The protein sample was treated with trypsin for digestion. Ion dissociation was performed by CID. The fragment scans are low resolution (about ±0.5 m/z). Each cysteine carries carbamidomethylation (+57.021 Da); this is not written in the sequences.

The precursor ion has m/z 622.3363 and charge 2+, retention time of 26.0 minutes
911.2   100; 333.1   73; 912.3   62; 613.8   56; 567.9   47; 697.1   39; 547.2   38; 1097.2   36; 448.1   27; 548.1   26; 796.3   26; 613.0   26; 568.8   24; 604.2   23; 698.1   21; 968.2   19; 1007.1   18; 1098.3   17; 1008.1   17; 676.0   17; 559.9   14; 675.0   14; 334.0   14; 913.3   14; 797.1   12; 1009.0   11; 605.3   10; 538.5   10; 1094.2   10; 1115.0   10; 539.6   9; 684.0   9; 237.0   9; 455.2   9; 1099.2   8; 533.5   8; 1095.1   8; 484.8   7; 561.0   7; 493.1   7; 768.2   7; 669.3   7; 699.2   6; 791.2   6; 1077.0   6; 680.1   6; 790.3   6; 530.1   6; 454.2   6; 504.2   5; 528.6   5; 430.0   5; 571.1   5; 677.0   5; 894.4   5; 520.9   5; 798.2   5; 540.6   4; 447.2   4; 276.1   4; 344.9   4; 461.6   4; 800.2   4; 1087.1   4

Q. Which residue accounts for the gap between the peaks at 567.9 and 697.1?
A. With a residue mass of 129.0, glutamate (E) matches the gap of 129.2.

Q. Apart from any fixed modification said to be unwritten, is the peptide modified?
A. None.

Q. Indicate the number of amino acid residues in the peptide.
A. 11 residues.

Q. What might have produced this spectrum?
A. RGQILEVDGEK
Match confidence: high

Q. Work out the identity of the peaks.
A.
276.1: y2 +EK
333.1: y3 +G
448.1: y4 +D
547.2: y5 +V
676.0: y6 +E
455.2: b4
567.9: b5 +L
697.1: b6 +E
796.3: b7 +V
911.2: b8 +D
968.2: b9 +G
1097.2: b10 +E
430.0: y4-H2O
530.1: y5-NH3
680.1: b6-NH3
768.2: a7
613.0: p-H2O++
677.0: y6 iso1
698.1: b6 iso1
797.1: b7 iso1
912.3: b8 iso1
1098.3: b10 iso1